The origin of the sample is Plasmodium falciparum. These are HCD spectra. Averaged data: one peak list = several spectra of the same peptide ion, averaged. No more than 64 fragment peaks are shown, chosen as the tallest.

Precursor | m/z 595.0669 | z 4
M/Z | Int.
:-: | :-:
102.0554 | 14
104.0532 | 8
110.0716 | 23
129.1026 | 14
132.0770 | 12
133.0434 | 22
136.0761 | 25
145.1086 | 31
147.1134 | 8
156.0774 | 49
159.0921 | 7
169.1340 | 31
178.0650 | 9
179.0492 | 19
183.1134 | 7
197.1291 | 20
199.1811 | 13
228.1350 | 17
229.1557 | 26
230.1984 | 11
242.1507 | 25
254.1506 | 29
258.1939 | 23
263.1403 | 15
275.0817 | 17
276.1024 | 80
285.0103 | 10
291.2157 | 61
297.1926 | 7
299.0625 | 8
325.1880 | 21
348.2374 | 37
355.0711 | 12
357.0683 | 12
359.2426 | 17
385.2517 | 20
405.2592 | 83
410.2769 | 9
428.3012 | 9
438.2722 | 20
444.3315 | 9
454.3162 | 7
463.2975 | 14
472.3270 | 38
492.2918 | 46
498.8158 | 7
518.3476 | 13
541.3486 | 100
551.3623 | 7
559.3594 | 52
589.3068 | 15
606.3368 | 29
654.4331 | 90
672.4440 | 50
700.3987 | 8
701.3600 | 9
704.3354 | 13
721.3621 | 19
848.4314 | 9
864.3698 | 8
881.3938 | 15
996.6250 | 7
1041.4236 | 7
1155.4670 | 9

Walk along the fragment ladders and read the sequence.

The precursor appears at m/z 595.0669 with charge 4+; its neutral mass is 2376.238 Da.

y ladder from the C-terminus, baseline water + proton = 19.018:
y1 291.2157: +272.1979 = K(+144.10)
y2 348.2374: +57.0217 = G
y3 405.2592: +57.0218 = G
y4 492.2918: +87.0326 = S
y5 606.3368: +114.0450 = N
y6 721.3621: +115.0253 = D
y? 881.3938: +160.0317 = tentatively C + G, order unknown
y? 1041.4236: +160.0298 = tentatively C + G, order unknown
y? 1155.4670: +114.0434 = N
Step from the final y ion to the whole peptide (MH+): 1221.78 = an unresolved gap

We read the b series from the N-terminus, starting from a proton (1.007):
b1 258.1939: +257.1866 = L/I with the terminal +144.10
b2 359.2426: +101.0487 = T
b3 472.3270: +113.0844 = L/I
b4 559.3594: +87.0324 = S
b5 672.4440: +113.0846 = L/I
b? 996.6250: +324.1810 = an unresolved gap

b 996.6250 plus y 1155.4670 differs from the neutral mass plus two protons by 226.16 = possibly L/I + L/I

These steps get as far as [iTRAQ4plex]-LTLSL(324.1810 Da)(226.16 Da)N(160.0298 Da)(160.0317 Da)DNSGGK[iTRAQ4plex], leaving the gaps open. Any L could be I.

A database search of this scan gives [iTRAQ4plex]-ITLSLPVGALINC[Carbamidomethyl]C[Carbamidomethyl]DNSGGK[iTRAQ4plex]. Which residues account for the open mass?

PVGA weighs 324.180, for the gap of 324.1810.
LI weighs 226.168, for the gap of 226.16.
C[Carbamidomethyl] weighs 160.031, for the gap of 160.0298.
C[Carbamidomethyl] weighs 160.031, for the gap of 160.0317.
Total: 2376.238 Da calculated, 2376.238 Da from the precursor.

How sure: 0.99
Peak identities:
| m/z | ion |
|---|---|
| 133.0434 | C(cam) immonium |
| 145.1086 | intact tag |
| 169.1340 | internal PV-CO |
| 197.1291 | internal PV |
| 228.1350 | internal IN |
| 230.1984 | a(1) |
| 242.1507 | internal GAL |
| 254.1506 | internal PVG |
| 258.1939 | b(1) |
| 275.0817 | internal NC[Carbamidomethyl] |
| 291.2157 | y(1) |
| 325.1880 | internal PVGA |
| 348.2374 | y(2) |
| 359.2426 | b(2) |
| 405.2592 | y(3) |
| 438.2722 | internal PVGAL |
| 444.3315 | a(3) |
| 454.3162 | b(3)-H2O |
| 472.3270 | b(3) |
| 492.2918 | y(4) |
| 541.3486 | b(4)-H2O |
| 551.3623 | internal PVGALI |
| 559.3594 | b(4) |
| 589.3068 | y(5)-NH3 |
| 606.3368 | y(5) |
| 654.4331 | b(5)-H2O |
| 672.4440 | b(5) |
| 704.3354 | y(6)-NH3 |
| 721.3621 | y(6) |
| 864.3698 | y(7)-NH3 |
| 881.3938 | y(7) |
| 996.6250 | b(9) |
| 1041.4236 | y(8) |
| 1155.4670 | y(9) |